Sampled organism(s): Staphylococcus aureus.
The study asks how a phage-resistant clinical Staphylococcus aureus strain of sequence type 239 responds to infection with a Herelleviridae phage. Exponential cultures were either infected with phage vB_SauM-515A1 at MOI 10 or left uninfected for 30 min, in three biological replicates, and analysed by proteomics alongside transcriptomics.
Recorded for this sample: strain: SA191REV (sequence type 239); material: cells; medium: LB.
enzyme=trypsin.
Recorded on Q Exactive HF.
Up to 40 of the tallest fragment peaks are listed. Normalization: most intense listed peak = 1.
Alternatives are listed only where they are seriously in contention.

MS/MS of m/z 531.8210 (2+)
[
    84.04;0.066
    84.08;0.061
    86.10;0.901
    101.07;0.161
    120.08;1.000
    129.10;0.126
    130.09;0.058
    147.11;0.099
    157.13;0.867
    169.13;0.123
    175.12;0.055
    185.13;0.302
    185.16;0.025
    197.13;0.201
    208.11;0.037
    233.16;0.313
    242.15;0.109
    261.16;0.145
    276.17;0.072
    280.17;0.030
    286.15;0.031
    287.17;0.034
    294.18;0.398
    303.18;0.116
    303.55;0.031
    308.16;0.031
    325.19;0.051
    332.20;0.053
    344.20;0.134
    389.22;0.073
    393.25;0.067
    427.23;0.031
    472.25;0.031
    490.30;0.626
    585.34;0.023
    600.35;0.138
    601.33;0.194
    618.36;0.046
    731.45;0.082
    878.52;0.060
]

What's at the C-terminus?
It is lysine (K).

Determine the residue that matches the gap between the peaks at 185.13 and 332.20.
The gap equals 147.07 and corresponds to phenylalanine (F), which has a residue mass of 147.07.

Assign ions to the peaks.
84.04 imm(Q-NH3), 84.08 imm(K-NH3), 86.10 imm(L/I), 101.07 imm(Q), 120.08 imm(F), 129.10 y1-H2O, 130.09 y1-NH3, 147.11 y1, 157.13 a2, 169.13 int. PV-CO, 185.13 b2, 197.13 int. PV, 233.16 int. LF-CO, 242.15 int. LQ, 261.16 int. LF, 276.17 y2-H2O, 294.18 y2, 325.19 int. QPV, 332.20 b3, 344.20 int. PVF, 389.22 int. FLQ, 393.25 y3, 472.25 int. QPVF, 490.30 y4, 601.33 y5-NH3, 618.36 y5, 731.45 y6, 878.52 y7

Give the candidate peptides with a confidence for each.
ALFLQPVFK (0.99)

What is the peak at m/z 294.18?
What appears at m/z 294.18 is y2, namely the last 2 residues (FK), charge 1+.

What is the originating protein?
Mannose-6-phosphate isomerase (TMSFP482_25020, A0A5S9I5N8), residues 2 to 10 (shared; other genes: 3).

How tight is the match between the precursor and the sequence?
Theory gives m/z 531.8210; the error is then +0.1 ppm.